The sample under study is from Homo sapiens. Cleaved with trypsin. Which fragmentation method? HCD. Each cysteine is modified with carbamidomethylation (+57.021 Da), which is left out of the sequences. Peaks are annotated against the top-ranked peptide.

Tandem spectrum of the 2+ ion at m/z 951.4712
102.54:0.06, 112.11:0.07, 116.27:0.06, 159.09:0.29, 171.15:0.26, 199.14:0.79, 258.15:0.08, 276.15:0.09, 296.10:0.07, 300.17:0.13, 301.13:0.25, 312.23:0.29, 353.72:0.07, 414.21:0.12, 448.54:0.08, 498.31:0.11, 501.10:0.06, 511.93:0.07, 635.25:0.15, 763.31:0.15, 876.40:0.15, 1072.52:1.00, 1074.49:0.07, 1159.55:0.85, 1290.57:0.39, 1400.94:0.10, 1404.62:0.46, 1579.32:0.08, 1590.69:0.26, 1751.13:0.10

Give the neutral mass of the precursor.
Evaluating 2 × (m/z − 1.00728) gives 1900.928 Da.

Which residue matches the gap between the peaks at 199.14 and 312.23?
The gap amounts to 113.09; the matching residue is leucine or isoleucine (L/I) at residue mass 113.08.

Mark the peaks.
y2 276.15 | y5 635.25 | y6 763.31 | y7 876.40 | y9 1072.52 | y10 1159.55 | y11 1290.57 | y12 1404.62 | y13 1590.69 | b2 199.14 | b3 312.23 | b4 498.31 | y2-H2O 258.15 | a2 171.15 | int(IW) 300.17 | int(WN) 301.13 | int(IWN) 414.21 | imm W 159.09

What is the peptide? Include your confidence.
VVIWNMSPVLQEDDEK - near certain, 99%

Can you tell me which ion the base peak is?
m/z 1072.52 is due to y9, that is, the last 9 residues (PVLQEDDEK), charge 1+.